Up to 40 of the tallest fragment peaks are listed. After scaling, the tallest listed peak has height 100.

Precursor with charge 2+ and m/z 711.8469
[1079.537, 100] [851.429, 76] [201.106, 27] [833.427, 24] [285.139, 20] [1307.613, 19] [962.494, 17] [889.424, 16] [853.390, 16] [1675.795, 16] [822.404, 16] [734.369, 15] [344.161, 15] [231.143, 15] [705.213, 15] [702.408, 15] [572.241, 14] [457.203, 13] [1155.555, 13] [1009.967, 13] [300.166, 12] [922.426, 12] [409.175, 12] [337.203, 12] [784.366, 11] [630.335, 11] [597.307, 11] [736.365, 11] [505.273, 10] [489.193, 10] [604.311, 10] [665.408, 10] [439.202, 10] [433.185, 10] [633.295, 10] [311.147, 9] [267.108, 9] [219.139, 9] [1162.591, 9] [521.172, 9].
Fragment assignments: [(344.161, "y3 +PMP"), (572.241, "y5 +PM"), (1155.555, "y12"), (851.429, "b10"), (1079.537, "b12 +PM"), (1307.613, "b14 +PM"), (633.295, "b8-H2O"), (734.369, "b9-H2O"), (833.427, "b10-H2O")]
Likeliest peptide: APVGGPDGTVPMPMP
Match confidence: 0.90
Not ruled out: n/a
Molecular formula: C62H99N15O19S2
Precursor error: +7.7 ppm
Intensity explained: 42%
Backbone bonds with an ion: 4 of 14
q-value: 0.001
From protein: IST1 homolog (IST1, P53990)
Location: 219-233
Protein's organism: Homo sapiens
Order taken from the database: A1-V3, G4-V10, P11-M12, P13-M14

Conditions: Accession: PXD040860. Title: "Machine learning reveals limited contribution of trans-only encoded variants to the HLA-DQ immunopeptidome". Organism of origin: Homo sapiens. The sample: run type: fraction series; strain: IHW09023; material: HLA-homozygous B lymphoblastoid cells; medium: RPMI with 15% fetal bovine serum and sodium pyruvate; extract: HLA-DQ-bound peptides (SPVL3 antibody affinity eluate); fraction: RP-HPLC fraction 22. No protease was added before measurement. Instrument of acquisition: TripleTOF 5600.